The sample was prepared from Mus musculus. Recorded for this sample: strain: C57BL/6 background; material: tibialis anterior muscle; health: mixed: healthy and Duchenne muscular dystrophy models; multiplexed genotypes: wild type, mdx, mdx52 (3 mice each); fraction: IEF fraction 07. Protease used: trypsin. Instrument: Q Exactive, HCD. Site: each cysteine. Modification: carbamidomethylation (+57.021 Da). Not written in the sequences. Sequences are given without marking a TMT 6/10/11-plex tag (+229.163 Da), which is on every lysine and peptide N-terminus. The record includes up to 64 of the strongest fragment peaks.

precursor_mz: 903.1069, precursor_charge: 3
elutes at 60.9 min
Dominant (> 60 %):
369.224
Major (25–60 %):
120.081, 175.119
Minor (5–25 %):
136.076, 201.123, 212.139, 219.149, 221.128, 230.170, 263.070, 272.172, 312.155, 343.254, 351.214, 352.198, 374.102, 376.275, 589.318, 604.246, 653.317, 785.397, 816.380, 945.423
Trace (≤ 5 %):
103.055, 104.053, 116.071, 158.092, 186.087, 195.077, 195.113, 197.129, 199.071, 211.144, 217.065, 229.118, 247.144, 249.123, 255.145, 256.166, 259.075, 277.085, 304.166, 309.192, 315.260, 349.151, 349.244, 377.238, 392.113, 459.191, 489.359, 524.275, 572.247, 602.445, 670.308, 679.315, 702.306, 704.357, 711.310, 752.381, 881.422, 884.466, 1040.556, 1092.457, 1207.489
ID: FM[Oxidation]EYEM[Oxidation]DLTFVGVVGMLDPPR (confidence 0.99)
Modifications: oxidation on M2 and oxidation on M6
Molecular formula: C119[13C]4H188N25[15N]O36S3
Calculated monoisotopic mass: 2706.2946 Da
Precursor error: +1.6 ppm
Backbone bonds with an ion: 13 of 20
Source protein: Sarcoplasmic/endoplasmic reticulum calcium ATPase 1 (Atp2a1, Q8R429)
Residues: 584-604
Species: Mus musculus
Precursor neutral mass: 2706.299 Da
Peak assignments:
mz,ion
175.119,y1
272.172,y2
369.224,y3
785.397,y7
884.466,y8
1040.556,y10
377.238,b1
524.275,b2
653.317,b3
816.380,b4
945.423,b5
1092.457,b6
1207.489,b7
158.092,y1-NH3
255.145,y2-NH3
351.214,y3-H2O
352.198,y3-NH3
589.318,b3-CH4SO
752.381,b4-CH4SO
881.422,b5-CH4SO
349.244,a1
195.113,int. PP
201.123,int. DL-CO
219.149,int. FV-CO
221.128,int. TF-CO
229.118,int. DL
247.144,int. FV
249.123,int. TF
256.166,int. VGV
259.075,int. M[Oxidation]E-H2O
263.070,int. M[Oxidation]D
277.085,int. M[Oxidation]E
304.166,int. FVG
374.102,int. EM[Oxidation]D-H2O
392.113,int. EM[Oxidation]D
104.053,imm. M
120.081,imm. F
136.076,imm. Y
230.170,cleaved tag